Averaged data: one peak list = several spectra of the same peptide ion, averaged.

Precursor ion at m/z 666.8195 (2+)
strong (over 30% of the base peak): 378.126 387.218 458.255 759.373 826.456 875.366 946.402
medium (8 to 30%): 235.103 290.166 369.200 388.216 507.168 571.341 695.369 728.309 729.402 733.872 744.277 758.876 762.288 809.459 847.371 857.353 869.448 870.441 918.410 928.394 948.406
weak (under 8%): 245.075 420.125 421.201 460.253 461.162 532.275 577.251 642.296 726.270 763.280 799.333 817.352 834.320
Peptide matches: {"DFDEPGTLAPTGL": "almost certain"}
Theoretical neutral mass: 1331.6245 Da
Intensity explained: 74%
Backbone bonds with an ion: 7 of 12
Order taken from the database: D1-D3, G6-T7, T11-L13
Fragment assignments: y3 (290.166), y4 (387.218), y5 (458.255), y6 (571.341), y8 (729.402), y9 (826.456), b3 (378.126), b4 (507.168), b7 (762.288), b8 (875.366), b9 (946.402), y4-H2O (369.200), b7-H2O (744.277), b8-H2O (857.353), b9-H2O (928.394), a2 (235.103), a8 (847.371), a9 (918.410), int(DE) (245.075), y4 M+1 (388.216), b7 M+1 (763.280)

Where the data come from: Source organism: Zea mays. The method of fragmentation was CID.